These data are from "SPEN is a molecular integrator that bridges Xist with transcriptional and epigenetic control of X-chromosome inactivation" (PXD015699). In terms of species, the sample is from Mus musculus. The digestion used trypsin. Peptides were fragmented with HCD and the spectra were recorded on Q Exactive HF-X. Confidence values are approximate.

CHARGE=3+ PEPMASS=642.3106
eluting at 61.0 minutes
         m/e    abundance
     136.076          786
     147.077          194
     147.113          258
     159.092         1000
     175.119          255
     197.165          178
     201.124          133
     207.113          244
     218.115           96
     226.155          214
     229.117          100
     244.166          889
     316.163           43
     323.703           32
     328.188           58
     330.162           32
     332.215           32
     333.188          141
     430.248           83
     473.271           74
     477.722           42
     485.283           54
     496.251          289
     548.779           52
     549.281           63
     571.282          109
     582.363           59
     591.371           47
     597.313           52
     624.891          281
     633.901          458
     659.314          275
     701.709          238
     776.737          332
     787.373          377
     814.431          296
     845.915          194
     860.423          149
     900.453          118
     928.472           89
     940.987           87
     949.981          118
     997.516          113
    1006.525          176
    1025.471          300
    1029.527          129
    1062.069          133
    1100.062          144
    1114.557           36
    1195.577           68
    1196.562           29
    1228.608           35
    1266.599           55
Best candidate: AYQDRYLDLGAYYSAR
Chance of being right: 0.99
Close rivals: none found
Calculated monoisotopic mass: 1923.9115 Da
Mass error: -0.8 ppm
Species: Mus musculus
Precursor neutral mass: 1923.910 Da
Fragment annotation: 136.076 -> imm. Y | 175.119 -> y1+ | 207.113 -> a2+ | 316.163 -> y3-NH3+ | 330.162 -> y5++ | 333.188 -> y3+ | 496.251 -> y4+ | 659.314 -> y5+ | 787.373 -> y7+ | 845.915 -> y14++ | 900.453 -> y8+ | 1025.471 -> b8+ | 1195.577 -> b10+ | 1266.599 -> b11+